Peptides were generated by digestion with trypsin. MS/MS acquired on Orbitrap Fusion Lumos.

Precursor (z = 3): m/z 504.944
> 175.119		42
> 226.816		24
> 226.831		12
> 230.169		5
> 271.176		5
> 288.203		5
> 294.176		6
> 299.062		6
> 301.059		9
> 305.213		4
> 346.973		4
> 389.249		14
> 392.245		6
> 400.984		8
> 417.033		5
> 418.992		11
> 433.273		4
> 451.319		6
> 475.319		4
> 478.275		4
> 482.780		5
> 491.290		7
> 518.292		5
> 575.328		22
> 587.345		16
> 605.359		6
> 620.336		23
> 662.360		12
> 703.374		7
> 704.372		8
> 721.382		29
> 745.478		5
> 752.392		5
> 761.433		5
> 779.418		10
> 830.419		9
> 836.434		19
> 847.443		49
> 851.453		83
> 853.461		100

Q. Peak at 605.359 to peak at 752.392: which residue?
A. For a gap of 147.033, the match is methionine (M) with oxidation, with residue mass 147.035.

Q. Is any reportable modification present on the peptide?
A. Yes. Modification list: a TMTpro tag on the N-terminus and oxidation on M5.

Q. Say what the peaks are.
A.
y1	175.119
y4	478.275
y5	575.328
y6	662.360
y7	761.433
b2	433.273
b4	605.359
b5	752.392
b6	851.453
b4-H2O	587.345
intact tag	305.213

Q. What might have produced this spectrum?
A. (tmtpro)-AGATM(ox)VSPFVGR
Match confidence: 99%
Next best: none close

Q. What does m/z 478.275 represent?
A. At m/z 478.275: y4, corresponding to the last 4 residues (FVGR), charge 1+.